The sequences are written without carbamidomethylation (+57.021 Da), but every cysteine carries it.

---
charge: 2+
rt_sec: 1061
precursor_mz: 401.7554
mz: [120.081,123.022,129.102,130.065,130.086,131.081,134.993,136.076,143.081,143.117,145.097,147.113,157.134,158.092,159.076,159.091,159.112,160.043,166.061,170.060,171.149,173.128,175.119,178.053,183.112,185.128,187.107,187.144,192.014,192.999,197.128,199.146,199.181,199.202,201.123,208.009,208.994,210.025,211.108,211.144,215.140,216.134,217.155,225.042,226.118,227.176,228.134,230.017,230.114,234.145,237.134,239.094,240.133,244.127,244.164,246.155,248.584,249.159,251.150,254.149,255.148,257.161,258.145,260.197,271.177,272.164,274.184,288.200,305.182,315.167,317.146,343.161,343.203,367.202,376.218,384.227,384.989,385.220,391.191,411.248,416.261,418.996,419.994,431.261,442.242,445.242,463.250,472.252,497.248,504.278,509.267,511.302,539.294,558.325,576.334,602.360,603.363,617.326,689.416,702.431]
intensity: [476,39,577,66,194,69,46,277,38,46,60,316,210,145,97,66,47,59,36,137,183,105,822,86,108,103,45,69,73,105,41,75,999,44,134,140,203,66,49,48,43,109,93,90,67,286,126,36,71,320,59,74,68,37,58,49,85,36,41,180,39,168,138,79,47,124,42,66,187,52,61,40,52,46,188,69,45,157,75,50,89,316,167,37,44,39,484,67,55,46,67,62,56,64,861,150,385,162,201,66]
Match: unknown
Observed mass: 801.496 Da

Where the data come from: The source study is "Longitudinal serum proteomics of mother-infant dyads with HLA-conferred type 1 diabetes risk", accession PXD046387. The specimen is from Homo sapiens. Sample details: material: serum; clinical group: HLA-conferred type 1 diabetes risk; time: time of delivery. Proteolysis was carried out with trypsin. Data were collected with HCD fragmentation on Q Exactive HF.